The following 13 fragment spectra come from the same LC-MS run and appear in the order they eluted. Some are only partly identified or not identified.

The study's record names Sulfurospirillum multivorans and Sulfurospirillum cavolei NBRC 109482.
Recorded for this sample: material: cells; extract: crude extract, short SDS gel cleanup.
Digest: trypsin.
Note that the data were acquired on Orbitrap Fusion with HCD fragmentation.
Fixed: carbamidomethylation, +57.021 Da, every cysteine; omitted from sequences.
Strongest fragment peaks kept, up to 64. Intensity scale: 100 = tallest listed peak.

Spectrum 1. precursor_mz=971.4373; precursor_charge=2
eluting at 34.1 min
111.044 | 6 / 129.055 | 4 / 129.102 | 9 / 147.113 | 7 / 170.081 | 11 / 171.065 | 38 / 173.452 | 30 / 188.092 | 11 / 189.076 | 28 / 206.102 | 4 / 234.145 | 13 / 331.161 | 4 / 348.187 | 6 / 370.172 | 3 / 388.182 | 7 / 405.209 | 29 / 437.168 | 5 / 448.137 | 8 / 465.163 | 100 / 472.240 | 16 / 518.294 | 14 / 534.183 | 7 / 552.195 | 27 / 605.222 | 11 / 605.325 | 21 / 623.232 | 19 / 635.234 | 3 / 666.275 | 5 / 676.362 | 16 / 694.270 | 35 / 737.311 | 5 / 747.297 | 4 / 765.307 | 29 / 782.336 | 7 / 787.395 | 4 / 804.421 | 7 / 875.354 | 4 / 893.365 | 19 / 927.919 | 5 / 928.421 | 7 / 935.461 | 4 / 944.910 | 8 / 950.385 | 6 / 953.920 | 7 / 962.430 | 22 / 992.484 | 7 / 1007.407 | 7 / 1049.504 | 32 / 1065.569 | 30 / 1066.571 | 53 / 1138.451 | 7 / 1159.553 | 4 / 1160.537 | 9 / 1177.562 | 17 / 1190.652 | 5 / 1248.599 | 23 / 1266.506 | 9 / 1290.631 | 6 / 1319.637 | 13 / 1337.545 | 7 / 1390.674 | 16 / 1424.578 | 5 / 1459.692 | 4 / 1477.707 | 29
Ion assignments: nothing assigned
Ranking: unidentified

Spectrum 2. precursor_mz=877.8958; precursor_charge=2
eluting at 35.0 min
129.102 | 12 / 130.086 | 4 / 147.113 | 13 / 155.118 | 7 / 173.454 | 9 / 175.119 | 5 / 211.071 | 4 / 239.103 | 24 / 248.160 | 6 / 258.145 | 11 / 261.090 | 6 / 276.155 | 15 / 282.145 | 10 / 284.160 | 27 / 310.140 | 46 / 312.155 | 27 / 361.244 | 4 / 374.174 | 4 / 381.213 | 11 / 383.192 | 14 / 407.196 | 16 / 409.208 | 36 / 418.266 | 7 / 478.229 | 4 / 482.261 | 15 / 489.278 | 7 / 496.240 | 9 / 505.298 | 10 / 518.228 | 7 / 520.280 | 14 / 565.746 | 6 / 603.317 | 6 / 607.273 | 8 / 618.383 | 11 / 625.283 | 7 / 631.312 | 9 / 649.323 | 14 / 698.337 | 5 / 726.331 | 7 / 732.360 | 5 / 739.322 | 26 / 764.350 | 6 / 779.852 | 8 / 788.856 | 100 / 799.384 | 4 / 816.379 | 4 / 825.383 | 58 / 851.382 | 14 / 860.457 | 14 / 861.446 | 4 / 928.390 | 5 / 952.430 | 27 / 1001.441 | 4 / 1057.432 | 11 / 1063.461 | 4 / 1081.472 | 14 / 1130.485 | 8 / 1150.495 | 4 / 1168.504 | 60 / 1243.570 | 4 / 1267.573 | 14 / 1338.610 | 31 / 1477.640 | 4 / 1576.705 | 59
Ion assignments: nothing assigned
Ranking: unknown

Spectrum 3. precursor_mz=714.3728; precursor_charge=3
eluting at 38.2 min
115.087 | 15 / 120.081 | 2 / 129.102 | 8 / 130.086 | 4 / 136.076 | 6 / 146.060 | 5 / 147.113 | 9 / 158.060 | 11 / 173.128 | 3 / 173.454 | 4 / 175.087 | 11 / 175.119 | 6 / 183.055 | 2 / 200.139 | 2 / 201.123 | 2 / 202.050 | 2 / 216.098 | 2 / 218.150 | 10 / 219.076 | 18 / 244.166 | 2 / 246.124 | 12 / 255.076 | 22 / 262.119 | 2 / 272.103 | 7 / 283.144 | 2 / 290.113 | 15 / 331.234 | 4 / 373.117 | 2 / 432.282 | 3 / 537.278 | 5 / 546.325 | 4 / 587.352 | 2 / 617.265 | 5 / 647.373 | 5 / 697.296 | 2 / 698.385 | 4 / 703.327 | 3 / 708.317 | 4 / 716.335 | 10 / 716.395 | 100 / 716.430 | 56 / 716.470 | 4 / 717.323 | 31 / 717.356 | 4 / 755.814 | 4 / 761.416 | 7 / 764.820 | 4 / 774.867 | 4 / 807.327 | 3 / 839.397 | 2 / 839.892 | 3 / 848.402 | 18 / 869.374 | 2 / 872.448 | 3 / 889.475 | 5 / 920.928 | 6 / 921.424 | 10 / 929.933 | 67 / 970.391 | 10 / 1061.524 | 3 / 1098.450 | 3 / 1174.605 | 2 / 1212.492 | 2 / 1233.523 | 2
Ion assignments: nothing assigned
Ranking: unassigned

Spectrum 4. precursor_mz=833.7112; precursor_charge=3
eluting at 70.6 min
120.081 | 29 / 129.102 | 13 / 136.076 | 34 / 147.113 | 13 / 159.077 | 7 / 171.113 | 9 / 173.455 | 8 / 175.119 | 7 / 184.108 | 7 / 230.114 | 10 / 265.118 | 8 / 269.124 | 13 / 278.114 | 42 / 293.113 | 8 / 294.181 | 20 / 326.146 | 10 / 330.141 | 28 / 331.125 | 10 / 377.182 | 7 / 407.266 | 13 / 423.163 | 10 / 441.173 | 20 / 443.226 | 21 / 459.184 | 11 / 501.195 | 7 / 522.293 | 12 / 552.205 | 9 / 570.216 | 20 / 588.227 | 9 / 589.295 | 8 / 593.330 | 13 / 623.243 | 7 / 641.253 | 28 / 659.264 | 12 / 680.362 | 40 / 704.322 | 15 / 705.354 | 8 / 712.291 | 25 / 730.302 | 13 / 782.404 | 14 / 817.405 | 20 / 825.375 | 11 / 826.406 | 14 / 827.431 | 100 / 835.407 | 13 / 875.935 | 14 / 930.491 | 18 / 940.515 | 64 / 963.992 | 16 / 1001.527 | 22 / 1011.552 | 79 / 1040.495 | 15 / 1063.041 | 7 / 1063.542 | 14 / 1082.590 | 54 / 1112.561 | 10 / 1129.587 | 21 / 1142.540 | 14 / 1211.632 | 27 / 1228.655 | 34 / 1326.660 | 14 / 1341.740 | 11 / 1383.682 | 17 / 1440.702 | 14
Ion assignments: nothing assigned
Ranking: unassigned

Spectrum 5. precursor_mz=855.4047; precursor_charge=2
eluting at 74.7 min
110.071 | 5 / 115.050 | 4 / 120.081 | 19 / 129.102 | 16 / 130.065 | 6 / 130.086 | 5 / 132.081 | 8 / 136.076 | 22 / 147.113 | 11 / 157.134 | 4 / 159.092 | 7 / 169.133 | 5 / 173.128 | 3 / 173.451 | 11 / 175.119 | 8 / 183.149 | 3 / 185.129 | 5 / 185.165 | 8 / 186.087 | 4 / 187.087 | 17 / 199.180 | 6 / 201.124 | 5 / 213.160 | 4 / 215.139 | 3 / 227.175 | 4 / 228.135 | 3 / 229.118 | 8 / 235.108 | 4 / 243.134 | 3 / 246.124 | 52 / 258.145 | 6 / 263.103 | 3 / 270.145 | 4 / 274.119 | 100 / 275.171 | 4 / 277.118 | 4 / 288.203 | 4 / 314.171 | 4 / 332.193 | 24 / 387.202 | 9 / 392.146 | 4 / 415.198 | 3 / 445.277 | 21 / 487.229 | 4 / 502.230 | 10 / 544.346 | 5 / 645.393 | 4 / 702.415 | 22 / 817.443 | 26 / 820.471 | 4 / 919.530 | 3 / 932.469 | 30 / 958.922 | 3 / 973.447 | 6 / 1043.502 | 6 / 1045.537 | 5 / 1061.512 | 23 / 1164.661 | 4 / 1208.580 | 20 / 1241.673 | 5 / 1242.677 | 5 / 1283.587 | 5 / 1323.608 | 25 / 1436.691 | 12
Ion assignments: nothing assigned
Ranking: unknown

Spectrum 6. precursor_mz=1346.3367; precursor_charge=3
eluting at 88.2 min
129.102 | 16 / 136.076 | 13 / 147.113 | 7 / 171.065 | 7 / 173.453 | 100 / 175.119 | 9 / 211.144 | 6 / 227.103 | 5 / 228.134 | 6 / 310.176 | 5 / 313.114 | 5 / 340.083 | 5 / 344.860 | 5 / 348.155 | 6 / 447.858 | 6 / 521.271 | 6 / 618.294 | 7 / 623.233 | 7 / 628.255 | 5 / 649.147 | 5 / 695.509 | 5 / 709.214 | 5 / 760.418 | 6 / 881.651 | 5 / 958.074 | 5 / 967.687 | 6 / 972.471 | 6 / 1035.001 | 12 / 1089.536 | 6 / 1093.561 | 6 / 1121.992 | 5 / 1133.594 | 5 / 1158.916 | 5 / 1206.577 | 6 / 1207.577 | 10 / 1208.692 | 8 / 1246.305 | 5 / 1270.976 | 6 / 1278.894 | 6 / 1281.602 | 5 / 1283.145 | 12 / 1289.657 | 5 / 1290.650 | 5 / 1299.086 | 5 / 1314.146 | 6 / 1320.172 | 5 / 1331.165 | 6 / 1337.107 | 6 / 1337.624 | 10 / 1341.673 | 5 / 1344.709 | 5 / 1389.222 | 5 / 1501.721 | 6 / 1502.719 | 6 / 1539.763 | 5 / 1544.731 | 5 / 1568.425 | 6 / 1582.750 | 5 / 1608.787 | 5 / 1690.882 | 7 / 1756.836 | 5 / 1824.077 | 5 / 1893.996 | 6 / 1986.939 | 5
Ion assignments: nothing assigned
Ranking: no peptide assigned

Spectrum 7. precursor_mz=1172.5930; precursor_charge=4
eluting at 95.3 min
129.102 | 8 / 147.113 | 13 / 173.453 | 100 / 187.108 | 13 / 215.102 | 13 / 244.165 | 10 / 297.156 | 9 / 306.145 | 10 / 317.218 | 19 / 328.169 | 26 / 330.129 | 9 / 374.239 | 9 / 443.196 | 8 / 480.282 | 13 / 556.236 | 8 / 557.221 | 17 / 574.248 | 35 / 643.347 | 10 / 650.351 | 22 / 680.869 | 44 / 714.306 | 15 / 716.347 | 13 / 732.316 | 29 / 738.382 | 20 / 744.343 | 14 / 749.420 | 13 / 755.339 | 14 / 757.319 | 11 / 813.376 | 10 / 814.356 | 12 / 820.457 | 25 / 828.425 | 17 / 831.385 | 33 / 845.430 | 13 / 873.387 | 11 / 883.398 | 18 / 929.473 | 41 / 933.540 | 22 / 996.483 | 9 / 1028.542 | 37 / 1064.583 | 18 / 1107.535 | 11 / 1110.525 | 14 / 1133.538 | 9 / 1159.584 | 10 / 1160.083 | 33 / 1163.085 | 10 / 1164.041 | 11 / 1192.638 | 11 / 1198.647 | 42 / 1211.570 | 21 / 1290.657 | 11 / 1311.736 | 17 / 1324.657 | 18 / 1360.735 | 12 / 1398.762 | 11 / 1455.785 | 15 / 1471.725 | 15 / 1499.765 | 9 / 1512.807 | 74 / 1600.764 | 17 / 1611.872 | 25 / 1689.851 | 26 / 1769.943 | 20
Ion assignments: nothing assigned
Ranking: unidentified
Some peaks fit a peptide that may have been co-isolated: MPVMDGIEFLTNIQSMNEFK (2+), giving y1 147.113, b3 328.169, b7 744.343, y6 755.339, b8 873.387, y7 883.398, y8 996.483, y9 1110.525, b10 1133.538, y10 1211.570, y11 1324.657, y12 1471.725, y13 1600.764

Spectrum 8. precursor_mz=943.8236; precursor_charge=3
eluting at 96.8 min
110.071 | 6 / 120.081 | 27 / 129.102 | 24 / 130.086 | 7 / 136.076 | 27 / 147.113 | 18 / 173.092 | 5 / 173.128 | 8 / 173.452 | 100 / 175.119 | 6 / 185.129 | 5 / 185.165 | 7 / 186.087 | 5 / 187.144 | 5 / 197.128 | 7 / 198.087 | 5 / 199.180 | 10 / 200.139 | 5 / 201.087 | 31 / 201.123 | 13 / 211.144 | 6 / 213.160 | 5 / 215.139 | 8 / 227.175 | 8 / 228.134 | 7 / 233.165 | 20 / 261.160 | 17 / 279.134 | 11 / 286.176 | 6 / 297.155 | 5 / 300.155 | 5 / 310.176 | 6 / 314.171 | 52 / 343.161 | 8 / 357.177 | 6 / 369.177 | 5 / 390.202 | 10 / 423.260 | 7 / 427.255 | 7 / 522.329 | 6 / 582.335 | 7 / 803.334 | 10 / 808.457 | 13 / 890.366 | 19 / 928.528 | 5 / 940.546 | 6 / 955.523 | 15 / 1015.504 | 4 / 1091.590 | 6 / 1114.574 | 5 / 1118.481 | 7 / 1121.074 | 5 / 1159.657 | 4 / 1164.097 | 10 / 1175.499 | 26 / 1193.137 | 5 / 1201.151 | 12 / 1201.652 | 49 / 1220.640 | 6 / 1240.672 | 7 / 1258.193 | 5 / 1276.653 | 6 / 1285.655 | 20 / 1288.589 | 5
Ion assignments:
147.113	y1
187.144	y3(2+)
1164.097	y21(2+)
1220.640	y22(2+)
261.160	b2
390.202	b3
129.102	y1-H2O
130.086	y1-NH3
233.165	a2
110.071	imm H
120.081	imm F
136.076	imm Y
Ranking:
- IFEISTSDVFSITHNSATYIETLLK - 65%

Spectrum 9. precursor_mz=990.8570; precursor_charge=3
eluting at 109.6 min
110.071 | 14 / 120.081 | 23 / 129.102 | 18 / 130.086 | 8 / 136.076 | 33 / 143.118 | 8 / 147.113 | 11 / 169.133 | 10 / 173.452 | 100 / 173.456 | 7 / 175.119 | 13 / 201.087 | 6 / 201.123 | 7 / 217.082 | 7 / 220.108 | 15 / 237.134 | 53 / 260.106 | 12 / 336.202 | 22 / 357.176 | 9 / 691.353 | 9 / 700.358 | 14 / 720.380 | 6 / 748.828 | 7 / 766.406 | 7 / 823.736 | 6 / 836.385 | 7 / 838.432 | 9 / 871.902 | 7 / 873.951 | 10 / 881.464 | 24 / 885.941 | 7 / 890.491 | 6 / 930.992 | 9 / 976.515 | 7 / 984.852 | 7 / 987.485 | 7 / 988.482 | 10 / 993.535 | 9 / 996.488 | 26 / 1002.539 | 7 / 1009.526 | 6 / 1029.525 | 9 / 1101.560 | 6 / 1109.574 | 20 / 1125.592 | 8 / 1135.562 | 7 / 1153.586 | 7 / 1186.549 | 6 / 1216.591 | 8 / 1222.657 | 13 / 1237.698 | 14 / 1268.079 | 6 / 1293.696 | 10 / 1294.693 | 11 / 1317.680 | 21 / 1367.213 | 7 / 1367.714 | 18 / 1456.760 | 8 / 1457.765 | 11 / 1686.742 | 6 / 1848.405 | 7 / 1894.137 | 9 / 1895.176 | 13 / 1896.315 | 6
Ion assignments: nothing assigned
Ranking: unassigned

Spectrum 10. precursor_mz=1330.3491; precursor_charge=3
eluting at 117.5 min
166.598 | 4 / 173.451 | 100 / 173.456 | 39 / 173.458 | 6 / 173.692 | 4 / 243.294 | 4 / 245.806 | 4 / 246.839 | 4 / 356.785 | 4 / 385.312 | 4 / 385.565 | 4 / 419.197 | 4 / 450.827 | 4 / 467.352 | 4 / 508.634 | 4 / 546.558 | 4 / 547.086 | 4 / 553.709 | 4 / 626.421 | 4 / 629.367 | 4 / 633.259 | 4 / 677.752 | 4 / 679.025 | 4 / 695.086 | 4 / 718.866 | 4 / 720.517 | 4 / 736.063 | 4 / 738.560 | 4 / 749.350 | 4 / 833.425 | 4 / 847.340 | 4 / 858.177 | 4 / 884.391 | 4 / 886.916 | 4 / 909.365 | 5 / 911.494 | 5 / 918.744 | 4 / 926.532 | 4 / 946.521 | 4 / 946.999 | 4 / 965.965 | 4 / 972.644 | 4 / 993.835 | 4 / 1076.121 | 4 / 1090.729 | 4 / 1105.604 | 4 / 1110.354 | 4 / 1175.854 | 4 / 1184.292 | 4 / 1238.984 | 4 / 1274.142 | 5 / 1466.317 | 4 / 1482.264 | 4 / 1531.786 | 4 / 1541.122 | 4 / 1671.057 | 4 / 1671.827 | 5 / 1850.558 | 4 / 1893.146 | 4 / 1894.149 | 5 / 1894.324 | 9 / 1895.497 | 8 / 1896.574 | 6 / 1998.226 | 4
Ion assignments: nothing assigned
Ranking: no reliable match

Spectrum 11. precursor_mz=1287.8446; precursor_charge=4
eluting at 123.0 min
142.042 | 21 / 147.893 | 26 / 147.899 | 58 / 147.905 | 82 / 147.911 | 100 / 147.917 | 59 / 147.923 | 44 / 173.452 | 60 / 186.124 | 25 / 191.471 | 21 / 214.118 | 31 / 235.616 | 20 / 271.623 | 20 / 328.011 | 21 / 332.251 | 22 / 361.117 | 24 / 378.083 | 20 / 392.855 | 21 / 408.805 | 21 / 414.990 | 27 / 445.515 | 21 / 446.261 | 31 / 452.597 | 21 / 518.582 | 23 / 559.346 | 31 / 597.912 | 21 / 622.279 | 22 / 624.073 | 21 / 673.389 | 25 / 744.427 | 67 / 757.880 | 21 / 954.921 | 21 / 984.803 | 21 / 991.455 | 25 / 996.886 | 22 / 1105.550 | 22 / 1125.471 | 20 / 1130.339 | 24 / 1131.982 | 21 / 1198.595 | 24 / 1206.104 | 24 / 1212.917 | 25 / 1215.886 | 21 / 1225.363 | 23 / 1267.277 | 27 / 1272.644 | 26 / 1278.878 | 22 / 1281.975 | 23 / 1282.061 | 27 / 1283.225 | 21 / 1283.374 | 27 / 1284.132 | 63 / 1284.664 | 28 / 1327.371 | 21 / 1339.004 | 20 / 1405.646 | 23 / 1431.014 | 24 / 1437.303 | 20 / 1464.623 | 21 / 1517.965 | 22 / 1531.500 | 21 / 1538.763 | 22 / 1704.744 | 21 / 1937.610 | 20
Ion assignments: nothing assigned
Ranking: no reliable match

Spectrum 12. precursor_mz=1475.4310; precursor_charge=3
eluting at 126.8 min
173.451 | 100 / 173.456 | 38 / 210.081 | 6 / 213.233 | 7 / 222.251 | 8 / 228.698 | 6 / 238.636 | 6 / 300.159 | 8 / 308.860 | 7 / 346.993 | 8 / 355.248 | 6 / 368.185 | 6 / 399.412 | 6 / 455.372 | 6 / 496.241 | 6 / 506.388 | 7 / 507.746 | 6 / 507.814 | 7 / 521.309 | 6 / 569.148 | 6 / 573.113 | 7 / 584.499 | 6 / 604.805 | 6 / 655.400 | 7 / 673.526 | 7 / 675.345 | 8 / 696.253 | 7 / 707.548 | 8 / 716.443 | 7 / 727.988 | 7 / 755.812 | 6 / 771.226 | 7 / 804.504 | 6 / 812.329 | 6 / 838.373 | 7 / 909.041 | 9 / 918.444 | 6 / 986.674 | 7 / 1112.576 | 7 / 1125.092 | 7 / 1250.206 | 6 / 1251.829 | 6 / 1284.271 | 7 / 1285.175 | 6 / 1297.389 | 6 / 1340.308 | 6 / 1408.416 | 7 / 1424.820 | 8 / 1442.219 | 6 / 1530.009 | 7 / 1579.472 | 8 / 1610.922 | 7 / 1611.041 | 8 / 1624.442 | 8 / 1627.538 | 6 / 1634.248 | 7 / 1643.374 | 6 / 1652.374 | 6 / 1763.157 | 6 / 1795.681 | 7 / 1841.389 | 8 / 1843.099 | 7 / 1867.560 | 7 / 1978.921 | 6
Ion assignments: nothing assigned
Ranking: not identified

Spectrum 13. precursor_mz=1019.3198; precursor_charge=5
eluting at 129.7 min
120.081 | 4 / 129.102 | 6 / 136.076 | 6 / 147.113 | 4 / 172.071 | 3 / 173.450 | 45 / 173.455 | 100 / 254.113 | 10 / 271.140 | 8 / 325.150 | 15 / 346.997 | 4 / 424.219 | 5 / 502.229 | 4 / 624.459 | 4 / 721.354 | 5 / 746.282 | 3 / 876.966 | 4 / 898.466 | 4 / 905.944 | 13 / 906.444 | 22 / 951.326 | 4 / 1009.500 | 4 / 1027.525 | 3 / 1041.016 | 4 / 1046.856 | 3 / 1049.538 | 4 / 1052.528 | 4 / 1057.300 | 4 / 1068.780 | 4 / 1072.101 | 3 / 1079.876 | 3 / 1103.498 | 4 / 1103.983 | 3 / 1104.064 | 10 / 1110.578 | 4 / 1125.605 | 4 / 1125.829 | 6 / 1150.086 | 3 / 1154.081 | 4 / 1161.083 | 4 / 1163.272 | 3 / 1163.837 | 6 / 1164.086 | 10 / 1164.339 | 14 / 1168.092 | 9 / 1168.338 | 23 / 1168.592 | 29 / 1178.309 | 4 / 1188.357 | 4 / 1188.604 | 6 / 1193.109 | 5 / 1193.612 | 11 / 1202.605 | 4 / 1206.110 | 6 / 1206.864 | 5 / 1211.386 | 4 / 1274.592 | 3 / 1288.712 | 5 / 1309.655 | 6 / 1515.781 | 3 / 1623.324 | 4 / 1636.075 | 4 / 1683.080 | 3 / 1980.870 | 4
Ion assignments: nothing assigned
Ranking: no confident match